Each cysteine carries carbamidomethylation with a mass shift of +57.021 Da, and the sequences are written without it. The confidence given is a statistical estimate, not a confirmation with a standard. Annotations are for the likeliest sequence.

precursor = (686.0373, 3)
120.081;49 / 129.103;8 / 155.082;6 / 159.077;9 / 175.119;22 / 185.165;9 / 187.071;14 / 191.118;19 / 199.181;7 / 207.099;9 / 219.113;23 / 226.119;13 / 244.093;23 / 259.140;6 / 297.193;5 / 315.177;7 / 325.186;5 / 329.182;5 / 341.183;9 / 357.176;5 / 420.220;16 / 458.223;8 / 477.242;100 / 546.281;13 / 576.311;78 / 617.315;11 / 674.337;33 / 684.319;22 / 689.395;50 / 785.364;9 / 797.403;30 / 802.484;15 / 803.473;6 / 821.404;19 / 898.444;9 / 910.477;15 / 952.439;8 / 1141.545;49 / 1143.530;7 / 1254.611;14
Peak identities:
ion	m/z
y1	175.119
y4	420.220
y5	477.242
y6	576.311
y7	689.395
y8	802.484
b2	187.071
b3	244.093
b4	357.176
b5	458.223
b11	1141.545
b12	1254.611
y2-NH3	259.140
a2	159.077
a4	329.182
PDK internal	341.183
PDKIDD internal	684.319
Suggested sequence: DAGLTPDKIDDILLVGGSTR (99%)
Formula: C88H150N24O32
Calculated monoisotopic mass: 2055.0848 Da
Precursor error: +2.6 ppm
Share of listed intensity explained: 58%
Bond coverage: 11 of 19
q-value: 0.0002
From protein: Chaperone protein DnaK (dnaK, S6A8V5)
Position in protein: 320-339
Observed mass: 2055.090 Da

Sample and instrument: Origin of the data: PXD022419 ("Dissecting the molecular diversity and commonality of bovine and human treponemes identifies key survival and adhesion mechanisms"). Recorded for this sample: organism: Treponema pedis; material: cell pellet. Proteins were proteolysed with trypsin. The instrument used was Q Exactive.